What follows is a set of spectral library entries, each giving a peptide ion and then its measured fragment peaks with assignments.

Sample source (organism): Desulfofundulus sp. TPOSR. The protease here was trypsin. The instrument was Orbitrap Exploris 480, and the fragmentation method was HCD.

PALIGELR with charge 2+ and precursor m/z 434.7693
128.591 238
141.103 375 a2
169.098 630 b2
256.196 214
268.287 307
282.184 289 b3
474.273 308 y4
587.350 584 y5
700.439 804 y6
771.476 999 y7
836.504 270
Chance of being right: 0.99

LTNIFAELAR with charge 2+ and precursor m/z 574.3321
110.072 165
120.082 420 immonium F
129.103 329
136.076 148
175.120 217 y1
200.140 238
215.141 171 b2
311.174 153 b3-18
318.951 134
329.187 146 b3
559.322 570 y5
568.278 166
579.150 158
706.392 999 y6
730.820 151
819.481 357 y7
933.521 572 y8
Chance of being right: 0.99

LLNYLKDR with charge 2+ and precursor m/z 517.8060
101.072 39
110.072 42
120.081 48
129.103 218
130.087 39
136.077 174 immonium Y
143.119 54
145.097 42
147.113 65
157.134 49
171.114 49
173.129 41
175.120 323 y1
185.130 41
185.166 46
199.181 426 a2
227.177 139 b2
228.135 49 internal LN
230.078 55
233.096 40
242.355 32
250.119 72
260.199 65
271.179 37
272.175 43
273.129 32
290.146 36 y2
341.218 100 b3
347.699 45 y5^2+
379.683 39
391.199 47 internal LNY
402.250 184
404.721 222 y6^2+
418.242 156 y3
431.466 29
452.754 36 y7-17^2+
461.261 222 y7^2+
469.298 44
499.290 74
500.273 138
504.273 44
508.753 67
509.280 54
531.327 229 y4
610.346 86
694.393 280 y5
721.389 39
723.431 90
751.380 37
791.409 205 y6-17
794.417 34
808.434 999 y6
836.504 49
904.507 37
921.517 91 y7
922.502 49
932.491 51
936.589 52
Chance of being right: 0.99

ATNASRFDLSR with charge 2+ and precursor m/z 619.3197
112.087 167 immonium R-17
129.103 108
136.076 573
145.098 92 a2
158.093 98 y1-17
173.093 98 b2
175.120 810 y1
233.093 117
245.126 82 y2-17
261.088 92
278.115 819
287.136 75 b3
375.237 746 y3
377.181 176
378.178 112
386.729 197
429.744 76
430.251 138
430.747 189
479.783 83
480.283 245
506.237 308 internal SRFD
524.766 106 y9-17^2+
536.806 76
537.304 256
542.790 96
546.355 79
575.286 94 y10-17^2+
591.328 213
596.822 129
597.316 250
601.314 137 b6
602.300 146
603.831 118
604.325 139
609.832 235
610.318 927 p-18^2+
621.302 118
637.334 166 y5
754.425 102
755.430 254
756.427 269
771.449 141
772.452 299
841.455 79
842.459 168
843.463 309
858.479 75
859.485 174
860.488 270
863.409 999 b8
934.480 139 y8-17
941.527 72
942.534 132
959.554 148
976.489 83 b9
1048.517 190 y9-17
1056.581 78
1062.549 228
1063.535 260
1064.520 103
1079.564 72
1080.566 182
1081.550 128
Chance of being right: 0.99